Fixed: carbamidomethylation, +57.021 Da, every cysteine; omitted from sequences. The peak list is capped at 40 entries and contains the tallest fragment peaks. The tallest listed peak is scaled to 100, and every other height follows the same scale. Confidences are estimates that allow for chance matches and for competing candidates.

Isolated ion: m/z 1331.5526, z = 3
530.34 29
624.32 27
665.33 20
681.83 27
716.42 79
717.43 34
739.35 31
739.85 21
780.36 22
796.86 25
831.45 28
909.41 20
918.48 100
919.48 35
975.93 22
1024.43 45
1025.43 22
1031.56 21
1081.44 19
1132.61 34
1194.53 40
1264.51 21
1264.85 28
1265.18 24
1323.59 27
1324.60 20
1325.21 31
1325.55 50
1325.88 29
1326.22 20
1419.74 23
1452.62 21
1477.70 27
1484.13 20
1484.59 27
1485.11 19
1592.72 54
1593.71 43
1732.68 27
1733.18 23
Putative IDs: unidentified

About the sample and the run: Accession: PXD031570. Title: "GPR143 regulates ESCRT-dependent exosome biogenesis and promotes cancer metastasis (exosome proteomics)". Organism: Homo sapiens. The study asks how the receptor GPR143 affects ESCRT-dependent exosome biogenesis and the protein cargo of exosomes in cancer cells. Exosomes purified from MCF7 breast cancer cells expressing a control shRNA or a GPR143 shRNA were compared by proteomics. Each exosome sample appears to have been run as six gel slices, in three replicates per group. Recorded for this sample: strain: MCF7; material: exosomes. What were the spectra measured on? Q Exactive. Fragment tolerance: 0.5 m/z.